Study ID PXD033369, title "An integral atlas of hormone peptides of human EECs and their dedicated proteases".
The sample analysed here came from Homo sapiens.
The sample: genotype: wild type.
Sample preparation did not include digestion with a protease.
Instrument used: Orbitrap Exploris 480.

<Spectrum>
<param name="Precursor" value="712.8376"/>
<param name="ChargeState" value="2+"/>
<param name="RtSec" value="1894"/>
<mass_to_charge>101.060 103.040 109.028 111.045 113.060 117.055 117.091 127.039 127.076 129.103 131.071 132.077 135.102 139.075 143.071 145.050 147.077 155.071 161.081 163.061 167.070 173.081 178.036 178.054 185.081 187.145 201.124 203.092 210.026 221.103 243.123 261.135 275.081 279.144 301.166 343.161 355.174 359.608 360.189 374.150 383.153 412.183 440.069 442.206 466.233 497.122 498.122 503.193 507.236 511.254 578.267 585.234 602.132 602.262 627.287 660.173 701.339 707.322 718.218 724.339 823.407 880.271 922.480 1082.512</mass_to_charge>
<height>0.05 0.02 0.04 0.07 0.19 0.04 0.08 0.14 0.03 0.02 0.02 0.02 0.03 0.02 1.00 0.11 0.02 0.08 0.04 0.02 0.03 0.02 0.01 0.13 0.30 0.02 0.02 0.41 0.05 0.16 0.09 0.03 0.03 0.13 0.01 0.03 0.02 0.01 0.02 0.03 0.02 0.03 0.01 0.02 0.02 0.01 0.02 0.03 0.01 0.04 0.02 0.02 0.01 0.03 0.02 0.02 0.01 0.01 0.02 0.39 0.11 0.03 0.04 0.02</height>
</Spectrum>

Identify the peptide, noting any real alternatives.
DLNC(cam)VVPGQSHAQ [0.99]

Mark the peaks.
147.077 (y1); 355.174 (y3); 442.206 (y4); 627.287 (y6); 724.339 (y7); 823.407 (y8); 922.480 (y9); 1082.512 (y10); 343.161 (b3); 503.193 (b4); 602.262 (b5); 701.339 (b6); 585.234 (b5-NH3); 201.124 (a2)

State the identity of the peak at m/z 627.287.
Identity of m/z 627.287: y6 - the last 6 residues (GQSHAQ), charge 1+.

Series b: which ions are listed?
b3, b4, b5 and b6.

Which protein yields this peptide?
Basement membrane-specific heparan sulfate proteoglycan core protein (HSPG2, P98160), residues 2359 to 2371.